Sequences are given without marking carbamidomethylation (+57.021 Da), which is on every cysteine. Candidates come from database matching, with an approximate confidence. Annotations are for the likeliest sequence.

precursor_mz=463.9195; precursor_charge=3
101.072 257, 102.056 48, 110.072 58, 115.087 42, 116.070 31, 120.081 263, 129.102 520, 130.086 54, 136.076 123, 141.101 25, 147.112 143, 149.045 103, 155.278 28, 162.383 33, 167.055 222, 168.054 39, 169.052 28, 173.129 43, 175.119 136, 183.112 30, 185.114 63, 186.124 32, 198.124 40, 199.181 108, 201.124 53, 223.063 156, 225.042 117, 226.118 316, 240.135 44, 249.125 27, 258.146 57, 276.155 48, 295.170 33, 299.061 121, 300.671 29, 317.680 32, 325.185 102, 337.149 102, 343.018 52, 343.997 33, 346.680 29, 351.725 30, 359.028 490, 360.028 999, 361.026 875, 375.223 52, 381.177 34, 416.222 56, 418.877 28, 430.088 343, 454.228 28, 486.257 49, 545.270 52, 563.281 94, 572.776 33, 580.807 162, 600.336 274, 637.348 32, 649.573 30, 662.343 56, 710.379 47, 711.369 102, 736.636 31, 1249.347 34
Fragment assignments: imm Q = 101.072; imm E = 102.056; imm F = 120.081; y1-H2O = 129.102; y1-NH3 = 130.086; y1 = 147.112; b2 = 186.124; y2-H2O = 258.146; y2 = 276.155; y5^2+ = 300.671; y3 = 375.223; y4-NH3 = 486.257; b5-H2O = 545.270; b5 = 563.281; y5 = 600.336; y6-H2O = 710.379; y6-NH3 = 711.369
Sequence: GKEFTVQPQVEK
ID confidence: confident
Molecular formula: C62H100N16O20 | Share of listed intensity explained: 27% | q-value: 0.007 | Protein: Glutamine amidotransferase-like class 1 domain-containing protein 3, mitochondrial (LOC106612300, A0A1S3SWU6) | Organism: Salmo salar | Observed mass: 1388.737 Da | Order taken from the database: G1-K2, E3-T5, V6-Q7, P8-Q9

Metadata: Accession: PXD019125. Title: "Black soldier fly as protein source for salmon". The sample originates from Salmo salar. Sample details: material: skin mucus; time: 7 weeks of feeding. For digestion, trypsin was used. MS/MS on Q Exactive, fragmentation by HCD.